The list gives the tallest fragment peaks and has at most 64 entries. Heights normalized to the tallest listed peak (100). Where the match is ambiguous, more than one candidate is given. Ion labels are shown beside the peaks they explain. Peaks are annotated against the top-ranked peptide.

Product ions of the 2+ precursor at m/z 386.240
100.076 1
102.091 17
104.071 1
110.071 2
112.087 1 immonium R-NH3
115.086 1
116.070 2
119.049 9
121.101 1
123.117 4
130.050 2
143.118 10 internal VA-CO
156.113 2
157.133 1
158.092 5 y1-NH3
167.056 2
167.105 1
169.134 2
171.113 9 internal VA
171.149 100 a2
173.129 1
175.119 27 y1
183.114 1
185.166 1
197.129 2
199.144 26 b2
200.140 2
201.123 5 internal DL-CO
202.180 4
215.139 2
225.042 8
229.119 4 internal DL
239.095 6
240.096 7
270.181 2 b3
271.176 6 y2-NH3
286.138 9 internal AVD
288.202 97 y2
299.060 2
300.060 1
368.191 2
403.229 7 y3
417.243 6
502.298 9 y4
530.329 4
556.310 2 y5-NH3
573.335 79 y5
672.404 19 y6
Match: VVAVDLR
Conf.: high

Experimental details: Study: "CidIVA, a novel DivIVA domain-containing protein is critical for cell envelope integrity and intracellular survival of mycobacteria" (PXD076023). Recorded for this sample: organism: Mycobacterium smegmatis; material: cell lysate immunoprecipitate; treatment: anti-FLAG pull-down; time: 12 h growth. Digested with trypsin. Instrument = orbitrap; fragmentation = HCD.